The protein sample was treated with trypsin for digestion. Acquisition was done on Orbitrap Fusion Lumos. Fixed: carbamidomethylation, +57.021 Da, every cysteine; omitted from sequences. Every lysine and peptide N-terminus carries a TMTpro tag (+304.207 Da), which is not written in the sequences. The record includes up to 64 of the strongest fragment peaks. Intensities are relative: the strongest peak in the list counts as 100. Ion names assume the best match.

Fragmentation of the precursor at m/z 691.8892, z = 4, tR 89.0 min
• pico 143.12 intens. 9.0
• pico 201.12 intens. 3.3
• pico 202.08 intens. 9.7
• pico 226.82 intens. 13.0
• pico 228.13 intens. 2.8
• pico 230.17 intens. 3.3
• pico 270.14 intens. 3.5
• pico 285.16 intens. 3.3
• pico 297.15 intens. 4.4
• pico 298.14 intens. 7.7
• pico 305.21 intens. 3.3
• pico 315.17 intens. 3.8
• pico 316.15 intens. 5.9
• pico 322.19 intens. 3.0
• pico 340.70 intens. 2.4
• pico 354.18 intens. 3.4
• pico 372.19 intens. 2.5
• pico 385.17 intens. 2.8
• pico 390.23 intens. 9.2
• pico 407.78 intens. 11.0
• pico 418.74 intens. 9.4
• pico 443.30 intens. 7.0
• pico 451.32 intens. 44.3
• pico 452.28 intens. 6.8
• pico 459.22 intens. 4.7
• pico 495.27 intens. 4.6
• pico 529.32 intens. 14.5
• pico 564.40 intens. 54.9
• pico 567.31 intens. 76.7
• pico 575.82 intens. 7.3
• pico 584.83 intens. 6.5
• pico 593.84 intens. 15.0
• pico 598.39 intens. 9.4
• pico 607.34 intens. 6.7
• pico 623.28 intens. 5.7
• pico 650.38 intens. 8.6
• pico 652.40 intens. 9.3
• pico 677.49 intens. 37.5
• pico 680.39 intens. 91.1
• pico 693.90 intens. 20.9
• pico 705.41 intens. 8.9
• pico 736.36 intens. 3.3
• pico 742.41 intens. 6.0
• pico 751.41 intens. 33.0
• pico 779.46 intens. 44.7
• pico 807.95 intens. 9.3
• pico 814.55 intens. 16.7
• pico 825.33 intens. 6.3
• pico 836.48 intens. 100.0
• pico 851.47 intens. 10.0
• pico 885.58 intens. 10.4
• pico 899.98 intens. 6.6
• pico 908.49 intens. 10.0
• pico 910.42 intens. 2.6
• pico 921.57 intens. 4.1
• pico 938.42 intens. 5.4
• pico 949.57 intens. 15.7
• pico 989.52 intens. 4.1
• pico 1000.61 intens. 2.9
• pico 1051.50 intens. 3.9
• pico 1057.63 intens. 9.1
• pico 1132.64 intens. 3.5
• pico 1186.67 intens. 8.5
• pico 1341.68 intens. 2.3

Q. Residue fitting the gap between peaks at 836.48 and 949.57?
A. Subtraction gives 113.09, which matches the residue mass of leucine or isoleucine (L/I) (113.08).

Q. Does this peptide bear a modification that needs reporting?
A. None to report.

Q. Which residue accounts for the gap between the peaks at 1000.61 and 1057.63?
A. Observed 57.02, residue mass 57.02, matched to glycine (G).

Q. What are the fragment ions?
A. internal-SL 201.12; internal-NS 202.08; internal-IN 228.13; internal-GIN 285.16; internal-INS-H2O 297.15; internal-SLD-H2O 298.14; cleaved tag 305.21; internal-INS 315.17; internal-SLD 316.15; internal-AHL 322.19; internal-GINS 372.19; y4++ 407.78; y5++ 443.30; y1 451.32; b1 452.28; y7++ 529.32; y2 564.40; b2 567.31; y8-H2O++ 584.83; y8++ 593.84; y9++ 650.38; a3 652.40; y3 677.49; b3 680.39; y10++ 693.90; y11-H2O++ 742.41; y11++ 751.41; b4 779.46; y12++ 807.95; y4 814.55; b5 836.48; y13++ 851.47; y5 885.58; y14-NH3++ 899.98; y14++ 908.49; a6 921.57; b6 949.57; y6 1000.61; y7 1057.63; b8-H2O 1132.64; y8 1186.67

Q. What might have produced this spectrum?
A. FDIVGINSLDSIEGDAHLLK
Assignment confidence: near certain, 99%

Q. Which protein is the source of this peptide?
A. Glyceraldehyde-3-phosphate dehydrogenase (gapdh, Q6MP20), residues 26 to 45.

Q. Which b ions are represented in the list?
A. b1, b2, b3, b4, b5 and b6.